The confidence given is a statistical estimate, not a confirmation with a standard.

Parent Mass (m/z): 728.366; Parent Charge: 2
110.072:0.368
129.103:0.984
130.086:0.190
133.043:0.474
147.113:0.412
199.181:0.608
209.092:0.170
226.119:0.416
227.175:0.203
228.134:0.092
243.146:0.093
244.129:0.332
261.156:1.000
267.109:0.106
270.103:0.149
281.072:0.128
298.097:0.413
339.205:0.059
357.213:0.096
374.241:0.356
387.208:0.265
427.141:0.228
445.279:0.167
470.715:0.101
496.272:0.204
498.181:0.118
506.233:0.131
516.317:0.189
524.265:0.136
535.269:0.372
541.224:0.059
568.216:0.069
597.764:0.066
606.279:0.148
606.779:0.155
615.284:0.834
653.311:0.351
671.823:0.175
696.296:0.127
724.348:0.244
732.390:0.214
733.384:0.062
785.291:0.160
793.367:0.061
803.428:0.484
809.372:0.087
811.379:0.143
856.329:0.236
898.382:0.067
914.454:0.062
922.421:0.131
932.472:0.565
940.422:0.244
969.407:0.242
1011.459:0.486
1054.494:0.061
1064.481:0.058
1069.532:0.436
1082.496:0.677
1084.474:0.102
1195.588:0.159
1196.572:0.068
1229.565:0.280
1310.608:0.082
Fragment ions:
ion	m/z
y1 +K	147.113
y2 +N	261.156
y3 +L	374.241
y4 +A	445.279
y5 +A	516.317
y7 +SE	732.390
y8 +A	803.428
y9 +E	932.472
y10 +H	1069.532
y10++	535.269
y11 +C(+57.02)	1229.565
y11++	615.284
y12++ +I	671.823
b2 +LI	227.175
b3 +C(+57.02)	387.208
b4 +H	524.265
b5 +E	653.311
b6 +A	724.348
b7 +S	811.379
b8 +E	940.422
b8++	470.715
b9 +A	1011.459
b9++	506.233
b10 +A	1082.496
b11 +L	1195.588
y1-H2O	129.103
y1-NH3	130.086
y2-H2O	243.146
y2-NH3	244.129
y3-NH3	357.213
y9-H2O	914.454
y11-H2O++	606.279
b7-H2O	793.367
b10-H2O	1064.481
a2	199.181
a4	496.272
internal-LN	228.134
internal-HE	267.109
internal-C(+57.02)H-CO	270.103
internal-C(+57.02)H	298.097
internal-C(+57.02)HE	427.141
internal-C(+57.02)HEA	498.181
imm(H)	110.072
imm(C(cam))	133.043
y11-H2O++ isotope	606.779
Top hit: LIC(+57.02)HEASEAALNK (prob. 0.99)
Modified residues: carbamidomethylation on C3 | Chemical formula: C61H102N18O21S | Monoisotopic mass: 1454.7188 Da | Share of listed intensity explained: 85%

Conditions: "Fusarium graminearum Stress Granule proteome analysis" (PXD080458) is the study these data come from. Sampled organism(s): Fusarium graminearum. The study characterises heat shock-induced stress granule-like structures in the wheat pathogen Fusarium graminearum, using purification followed by RNA-seq and proteomics. Proteins in the stress granule-enriched fraction were compared with whole-cell lysate under heat shock to find putative stress granule components, such as the mRNA export factor FgYra1. Sample details: extract: stress granule-enriched fraction. Enzyme used for proteolysis: trypsin. The mass spectrometer was Q Exactive.